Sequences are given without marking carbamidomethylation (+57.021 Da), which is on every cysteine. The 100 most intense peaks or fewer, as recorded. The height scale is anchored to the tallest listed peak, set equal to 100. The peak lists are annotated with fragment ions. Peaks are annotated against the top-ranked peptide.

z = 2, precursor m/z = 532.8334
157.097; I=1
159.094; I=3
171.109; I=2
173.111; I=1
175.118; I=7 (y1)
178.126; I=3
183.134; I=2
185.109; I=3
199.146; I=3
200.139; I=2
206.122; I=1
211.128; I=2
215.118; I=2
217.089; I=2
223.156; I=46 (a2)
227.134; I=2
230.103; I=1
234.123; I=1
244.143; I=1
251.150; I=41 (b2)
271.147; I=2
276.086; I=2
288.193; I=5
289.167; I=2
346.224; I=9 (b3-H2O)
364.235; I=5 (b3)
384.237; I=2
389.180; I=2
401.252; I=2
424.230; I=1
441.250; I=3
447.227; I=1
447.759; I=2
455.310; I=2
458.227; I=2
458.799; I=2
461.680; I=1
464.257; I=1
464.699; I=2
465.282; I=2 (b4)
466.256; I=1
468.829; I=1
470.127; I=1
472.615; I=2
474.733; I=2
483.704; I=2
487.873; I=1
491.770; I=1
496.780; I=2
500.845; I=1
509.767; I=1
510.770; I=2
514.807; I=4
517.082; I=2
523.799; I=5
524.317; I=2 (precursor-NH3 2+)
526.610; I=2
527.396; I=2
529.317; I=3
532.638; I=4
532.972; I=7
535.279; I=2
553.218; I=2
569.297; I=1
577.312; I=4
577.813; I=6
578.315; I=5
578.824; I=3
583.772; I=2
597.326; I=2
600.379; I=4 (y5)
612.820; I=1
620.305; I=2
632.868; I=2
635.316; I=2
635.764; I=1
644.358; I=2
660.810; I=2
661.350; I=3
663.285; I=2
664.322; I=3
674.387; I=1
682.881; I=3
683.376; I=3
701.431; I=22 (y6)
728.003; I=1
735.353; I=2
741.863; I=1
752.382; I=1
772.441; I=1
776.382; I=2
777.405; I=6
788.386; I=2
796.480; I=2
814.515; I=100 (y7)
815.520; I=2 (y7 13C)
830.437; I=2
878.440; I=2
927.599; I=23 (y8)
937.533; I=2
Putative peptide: HLLTAQLIR (0.50) / HILTAQLIR (0.50)
I/L variants: identical fragment masses.
Observed mass: 1063.652 Da

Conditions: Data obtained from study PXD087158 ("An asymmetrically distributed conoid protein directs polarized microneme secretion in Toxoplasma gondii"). The sample material stems from Toxoplasma gondii ME49. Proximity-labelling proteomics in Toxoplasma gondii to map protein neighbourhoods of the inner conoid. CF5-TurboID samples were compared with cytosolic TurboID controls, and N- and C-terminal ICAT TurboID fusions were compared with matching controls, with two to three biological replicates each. The sample: extract: streptavidin enrichment of biotinylated proteins, in-gel tryptic digest. Proteins were subjected to digestion with trypsin.